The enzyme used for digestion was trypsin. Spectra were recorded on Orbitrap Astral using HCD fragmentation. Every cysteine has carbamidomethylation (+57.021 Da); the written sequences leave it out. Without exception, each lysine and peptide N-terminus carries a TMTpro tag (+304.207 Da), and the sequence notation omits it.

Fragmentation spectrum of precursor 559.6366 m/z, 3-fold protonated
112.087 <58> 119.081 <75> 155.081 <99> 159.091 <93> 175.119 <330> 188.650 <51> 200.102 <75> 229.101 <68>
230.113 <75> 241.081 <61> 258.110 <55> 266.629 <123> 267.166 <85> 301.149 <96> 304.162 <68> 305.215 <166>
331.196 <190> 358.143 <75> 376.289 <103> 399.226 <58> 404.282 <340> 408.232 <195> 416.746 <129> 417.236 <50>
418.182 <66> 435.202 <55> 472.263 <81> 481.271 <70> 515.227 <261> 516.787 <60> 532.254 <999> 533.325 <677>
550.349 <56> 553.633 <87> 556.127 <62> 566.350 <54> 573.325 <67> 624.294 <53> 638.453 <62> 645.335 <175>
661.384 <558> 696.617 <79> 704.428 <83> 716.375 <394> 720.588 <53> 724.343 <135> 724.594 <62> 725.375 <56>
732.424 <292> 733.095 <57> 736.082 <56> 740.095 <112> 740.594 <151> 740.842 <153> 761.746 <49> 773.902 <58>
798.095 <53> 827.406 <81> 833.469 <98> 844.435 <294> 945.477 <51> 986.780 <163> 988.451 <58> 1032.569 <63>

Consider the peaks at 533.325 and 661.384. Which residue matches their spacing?
Measured gap 128.059 versus residue mass 128.059: a match to glutamine (Q).

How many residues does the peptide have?
12 amino acid residues.

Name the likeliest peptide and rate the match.
- VEQATQAIPMER, 0.99

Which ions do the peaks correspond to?
112.087	immonium R-NH3
175.119	y1
200.102	internal-QA
229.101	internal-PM
230.113	internal-TQ
258.110	internal-EQ
266.629	y4++
301.149	internal-QAT
304.162	y2
305.215	whole tag
358.143	internal-PME
376.289	a1
404.282	b1
435.202	y3
515.227	y4-NH3
532.254	y4
533.325	b2
553.633	p-H2O+++
645.335	y5
661.384	b3
704.428	a4
716.375	y6
732.424	b4
827.406	y7-NH3
833.469	b5
844.435	y7
945.477	y8
1032.569	b7